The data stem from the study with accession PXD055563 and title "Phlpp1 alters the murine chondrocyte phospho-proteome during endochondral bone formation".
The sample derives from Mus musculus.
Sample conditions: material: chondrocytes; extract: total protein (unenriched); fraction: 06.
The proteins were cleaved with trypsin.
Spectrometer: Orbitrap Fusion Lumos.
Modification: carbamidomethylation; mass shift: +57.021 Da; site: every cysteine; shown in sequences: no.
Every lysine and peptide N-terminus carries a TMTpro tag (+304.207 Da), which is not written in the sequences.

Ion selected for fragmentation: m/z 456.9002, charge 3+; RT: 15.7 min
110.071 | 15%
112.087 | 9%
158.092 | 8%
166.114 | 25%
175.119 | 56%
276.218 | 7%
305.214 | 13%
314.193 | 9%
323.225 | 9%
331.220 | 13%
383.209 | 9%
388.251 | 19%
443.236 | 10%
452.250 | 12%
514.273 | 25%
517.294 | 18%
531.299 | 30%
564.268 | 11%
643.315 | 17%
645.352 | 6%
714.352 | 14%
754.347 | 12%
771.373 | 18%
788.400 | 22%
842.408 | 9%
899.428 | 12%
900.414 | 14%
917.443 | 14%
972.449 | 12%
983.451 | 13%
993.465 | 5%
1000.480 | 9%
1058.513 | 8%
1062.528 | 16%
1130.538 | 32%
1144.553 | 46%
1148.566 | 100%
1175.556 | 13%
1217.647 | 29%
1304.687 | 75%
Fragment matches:
- 175.119: y1 +R
- 331.220: y2 +R
- 166.114: y2^2+
- 531.299: y4 +AE
- 788.400: y6 +QE
- 917.443: y7 +E
- 452.250: b1 +M[+15.9949]
- 158.092: y1-NH3
- 314.193: y2-NH3
- 443.236: y3-NH3
- 514.273: y4-NH3
- 643.315: y5-NH3
- 771.373: y6-NH3
- 899.428: y7-H2O
- 900.414: y7-NH3
- 517.294: b2-CH4SO
- 645.352: b3-CH4SO
- 112.087: R-NH3 immonium
- 305.214: cleaved tag
Top candidate: M[+15.9949]EQEAERR
Probability correct: 0.99
Molecular formula: C48[13C]7H94N16[15N]2O20S | Calculated mass: 1367.6788 Da | Error: -0.0 ppm | Intensity explained: 42% | Bond coverage: 5 of 7 | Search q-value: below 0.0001 | From protein: RNA-binding protein 25 (Rbm25, B2RY56) | Protein positions: 560-567 | Species: Mus musculus | Neutral mass: 1367.679 Da